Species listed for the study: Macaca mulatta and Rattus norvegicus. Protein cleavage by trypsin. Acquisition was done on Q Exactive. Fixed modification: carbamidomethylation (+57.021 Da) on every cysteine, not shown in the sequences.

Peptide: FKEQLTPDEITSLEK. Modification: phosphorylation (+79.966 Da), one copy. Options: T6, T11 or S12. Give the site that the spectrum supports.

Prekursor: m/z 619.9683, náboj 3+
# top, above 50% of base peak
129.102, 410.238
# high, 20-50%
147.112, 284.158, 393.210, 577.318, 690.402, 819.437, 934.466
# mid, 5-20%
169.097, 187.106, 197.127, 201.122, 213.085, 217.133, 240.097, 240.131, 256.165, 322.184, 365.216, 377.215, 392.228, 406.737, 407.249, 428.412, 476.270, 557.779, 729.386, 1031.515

The modification is placed on T6, which gives FKEQLT[+79.9663]PDEITSLEK. The signal assigned to y5 at 577.318, y7 at 819.437 and y8 at 934.466 is compatible with T6 and not with T11. Judged by y5 at 577.318, y7 at 819.437 and y8 at 934.466, the fit is to T6 and not to S12.

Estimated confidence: 0.99
Explained peaks:
m/z 129.102: y1-H2O
m/z 147.112: y1
m/z 377.215: a3
m/z 476.270: y4
m/z 557.779: y10-H3PO4++
m/z 577.318: y5
m/z 690.402: y6
m/z 729.386: b6-H3PO4
m/z 819.437: y7
m/z 934.466: y8
m/z 1031.515: y9